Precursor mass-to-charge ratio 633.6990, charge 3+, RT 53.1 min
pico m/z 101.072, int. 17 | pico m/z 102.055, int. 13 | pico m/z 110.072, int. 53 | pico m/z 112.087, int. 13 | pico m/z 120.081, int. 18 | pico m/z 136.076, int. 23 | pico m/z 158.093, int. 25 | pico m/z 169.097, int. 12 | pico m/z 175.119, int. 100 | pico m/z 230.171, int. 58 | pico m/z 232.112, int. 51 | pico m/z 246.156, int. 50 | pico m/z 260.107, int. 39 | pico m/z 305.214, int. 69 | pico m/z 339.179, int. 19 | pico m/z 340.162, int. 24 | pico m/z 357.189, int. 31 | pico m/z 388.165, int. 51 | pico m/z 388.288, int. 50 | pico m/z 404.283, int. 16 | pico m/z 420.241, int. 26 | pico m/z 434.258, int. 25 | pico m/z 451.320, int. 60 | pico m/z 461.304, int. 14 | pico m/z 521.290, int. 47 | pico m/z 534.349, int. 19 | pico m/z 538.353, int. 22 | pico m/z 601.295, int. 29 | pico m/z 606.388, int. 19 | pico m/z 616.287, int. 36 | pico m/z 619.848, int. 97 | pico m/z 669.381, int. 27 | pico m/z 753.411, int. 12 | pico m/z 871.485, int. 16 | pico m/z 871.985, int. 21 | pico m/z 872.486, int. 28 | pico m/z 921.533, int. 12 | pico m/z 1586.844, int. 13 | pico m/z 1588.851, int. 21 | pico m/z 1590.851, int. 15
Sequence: (tmtpro)-DSVFLK(tmtpro)PEEAR
Est. probability: 0.99
Modified residues: a TMTpro tag on the N-terminus and a TMTpro tag on K6
Molecular formula: C73[13C]14H141N17[15N]4O25
Theoretical neutral mass: 1898.0759 Da
Intensity explained: 30%
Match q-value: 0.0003
Stretches of unproven order: S2-F4, L5-K6, P7-E9
Annotated peaks: y1 (175.119), y2 (246.156), y5 (601.295), b1 (420.241), b4 (753.411), y1-NH3 (158.093), y3-H2O (357.189), E immonium (102.055), R-NH3 immonium (112.087), F immonium (120.081), tag ion (305.214)

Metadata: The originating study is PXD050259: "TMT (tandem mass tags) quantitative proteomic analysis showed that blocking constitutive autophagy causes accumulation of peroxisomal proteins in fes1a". Source species: Arabidopsis thaliana. Recorded for this sample: material: seedlings; medium: MS solid medium. For digestion, trypsin was used. The instrument in this experiment was Q Exactive HF; ions were fragmented by HCD.